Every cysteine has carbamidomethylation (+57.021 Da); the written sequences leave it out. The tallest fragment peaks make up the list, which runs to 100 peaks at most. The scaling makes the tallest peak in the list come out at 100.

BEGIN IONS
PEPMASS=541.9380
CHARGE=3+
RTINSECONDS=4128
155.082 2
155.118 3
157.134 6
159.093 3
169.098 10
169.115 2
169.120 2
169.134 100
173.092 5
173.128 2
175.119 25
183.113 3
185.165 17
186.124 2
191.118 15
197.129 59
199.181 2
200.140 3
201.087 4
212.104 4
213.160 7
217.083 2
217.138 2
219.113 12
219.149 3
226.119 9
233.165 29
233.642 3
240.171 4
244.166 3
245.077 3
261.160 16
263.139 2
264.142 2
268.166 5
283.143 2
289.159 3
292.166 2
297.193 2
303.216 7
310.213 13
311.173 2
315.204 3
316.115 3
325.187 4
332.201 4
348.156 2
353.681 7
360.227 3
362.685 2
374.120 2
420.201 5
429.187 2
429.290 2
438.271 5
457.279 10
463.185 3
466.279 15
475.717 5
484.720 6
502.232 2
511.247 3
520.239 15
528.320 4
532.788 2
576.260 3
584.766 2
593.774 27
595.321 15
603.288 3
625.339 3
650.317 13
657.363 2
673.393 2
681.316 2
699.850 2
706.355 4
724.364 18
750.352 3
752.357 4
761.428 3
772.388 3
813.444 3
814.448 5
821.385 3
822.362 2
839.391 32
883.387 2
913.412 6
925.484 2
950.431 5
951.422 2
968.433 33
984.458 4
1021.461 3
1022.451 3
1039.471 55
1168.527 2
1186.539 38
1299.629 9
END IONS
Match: GAPVIFAEDEEYKR
Estimated confidence: 99%
Modified residues: none
Formula: C73H110N18O24
Explained intensity: 86%
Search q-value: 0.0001
Stretches of unproven order: G1-P3
Assignments: 169.134 is internal PV-CO | 197.129 is internal PV | 1039.471 is y_8 | 1186.539 is y_9 | 968.433 is y_7 | 839.391 is y_6 | 233.165 is internal IF-CO | 593.774 is y_9(2+) | 175.119 is y_1 | 724.364 is y_5 | 185.165 is internal VI-CO | 261.160 is internal IF | 191.118 is internal FA-CO | 520.239 is y_8(2+) | 466.279 is y_3 | 595.321 is y_4 | 310.213 is internal PVI | 650.317 is y_10(2+) | 219.113 is internal FA | 457.279 is internal PVIF | 169.098 is internal AP | 226.119 is b_3 | 1299.629 is y_10 | 353.681 is y_5-H2O(2+) | 213.160 is internal VI | 303.216 is y_2 | 484.720 is y_7(2+) | 268.166 is internal APV | 950.431 is y_7-H2O | 475.717 is y_7-H2O(2+) | 420.201 is y_6(2+) | 173.092 is internal AE-CO | 438.271 is b_5 | 325.187 is b_4 | 706.355 is y_5-H2O | 201.087 is internal AE | 528.320 is internal PVIFA | 1022.451 is y_8-NH3 | 821.385 is y_6-H2O | 289.159 is y_4-H2O(2+) | 1021.461 is y_8-H2O | 360.227 is internal VIF | 233.642 is y_3(2+) | 245.077 is internal ED | 463.185 is internal FAED | 316.115 is internal AED | 362.685 is y_5(2+) | 1168.527 is y_9-H2O | 297.193 is a_4 | 657.363 is internal PVIFAE | 217.083 is internal ED-CO | 584.766 is y_9-H2O(2+) | 822.362 is y_6-NH3 | 348.156 is internal FAE | 699.850 is y_11(2+) | 374.120 is internal EDE | 292.166 is internal YK

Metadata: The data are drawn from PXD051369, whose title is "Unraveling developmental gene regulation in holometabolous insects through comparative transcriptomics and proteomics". The material is from Bombyx mori. The sample: material: whole animal; time: egg, freshly laid (white); stage: egg. Cleavage enzyme: trypsin. Fragmentation by HCD; spectra measured on Orbitrap Exploris 480.